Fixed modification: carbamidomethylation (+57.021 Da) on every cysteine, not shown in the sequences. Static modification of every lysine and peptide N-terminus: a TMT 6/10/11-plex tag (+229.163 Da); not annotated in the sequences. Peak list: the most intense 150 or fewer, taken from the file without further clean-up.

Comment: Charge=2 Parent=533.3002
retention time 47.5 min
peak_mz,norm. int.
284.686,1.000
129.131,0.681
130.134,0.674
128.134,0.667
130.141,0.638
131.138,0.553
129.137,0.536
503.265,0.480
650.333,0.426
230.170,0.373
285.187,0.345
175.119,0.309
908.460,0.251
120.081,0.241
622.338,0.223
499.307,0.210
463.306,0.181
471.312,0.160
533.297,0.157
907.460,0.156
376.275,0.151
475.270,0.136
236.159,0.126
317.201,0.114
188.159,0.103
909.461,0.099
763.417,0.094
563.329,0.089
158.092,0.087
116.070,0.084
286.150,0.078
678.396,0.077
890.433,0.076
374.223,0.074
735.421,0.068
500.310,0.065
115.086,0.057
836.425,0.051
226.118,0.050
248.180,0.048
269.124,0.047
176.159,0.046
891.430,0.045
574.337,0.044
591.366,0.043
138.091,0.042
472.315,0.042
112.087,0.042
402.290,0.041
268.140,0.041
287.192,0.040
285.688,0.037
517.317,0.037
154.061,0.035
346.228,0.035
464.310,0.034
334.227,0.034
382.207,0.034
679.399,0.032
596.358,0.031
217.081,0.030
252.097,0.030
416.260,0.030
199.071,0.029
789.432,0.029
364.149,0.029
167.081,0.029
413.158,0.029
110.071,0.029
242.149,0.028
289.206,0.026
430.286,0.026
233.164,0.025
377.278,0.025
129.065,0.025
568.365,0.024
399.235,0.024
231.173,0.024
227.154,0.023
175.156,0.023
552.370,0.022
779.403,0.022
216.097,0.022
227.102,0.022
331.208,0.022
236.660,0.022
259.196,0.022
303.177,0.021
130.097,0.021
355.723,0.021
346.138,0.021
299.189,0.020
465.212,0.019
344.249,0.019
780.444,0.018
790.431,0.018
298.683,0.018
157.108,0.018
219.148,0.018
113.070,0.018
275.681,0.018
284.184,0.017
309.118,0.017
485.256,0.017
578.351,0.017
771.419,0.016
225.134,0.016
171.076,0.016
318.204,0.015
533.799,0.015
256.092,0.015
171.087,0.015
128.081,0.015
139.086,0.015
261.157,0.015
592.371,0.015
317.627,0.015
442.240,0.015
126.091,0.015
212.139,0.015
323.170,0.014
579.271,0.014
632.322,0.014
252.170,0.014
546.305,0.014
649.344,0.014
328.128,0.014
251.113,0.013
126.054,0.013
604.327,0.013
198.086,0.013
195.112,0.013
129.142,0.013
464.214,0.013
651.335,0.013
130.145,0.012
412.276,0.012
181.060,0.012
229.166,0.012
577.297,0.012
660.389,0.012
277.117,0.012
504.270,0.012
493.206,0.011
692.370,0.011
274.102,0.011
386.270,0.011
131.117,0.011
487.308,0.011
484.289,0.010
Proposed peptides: {"VSSM(ox)LQR": "medium, 80%", "SVSM(ox)LQR": "very low, 10%"}
The peaks leave doubt about the order of one residue pair.
Observed mass: 1064.586 Da
Ion assignments, assuming the first:
reporter: 129.13
reporter: 130.13
reporter: 128.13
reporter: 130.14
reporter: 131.14
reporter: 129.14
b(4): 650.33
intact tag: 230.17
y(1): 175.12
a(4): 622.34
p(2+): 533.30
b(5): 763.42
y(1)-NH3: 158.09
y(2)-NH3: 286.15
a(5): 735.42
Imm-R-NH3: 112.09
y(3): 416.26
y(3)-NH3: 399.24
intact tag M+1: 231.17
y(2): 303.18
y(1)-H2O: 157.11
p(2+) M+1: 533.80
b(4)-H2O: 632.32
reporter: 129.14
b(4) M+1: 651.34
reporter: 130.15

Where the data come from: Source organism: Homo sapiens. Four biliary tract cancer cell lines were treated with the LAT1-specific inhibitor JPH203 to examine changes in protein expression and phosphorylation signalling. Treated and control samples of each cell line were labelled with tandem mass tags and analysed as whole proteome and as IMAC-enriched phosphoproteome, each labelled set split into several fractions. Conditions of this sample: strain: KKU-213; material: biliary tract cancer cells; extract: IMAC phosphopeptide enrichment. Digestion was done with trypsin. The mass spectrometer used for acquisition was Q Exactive.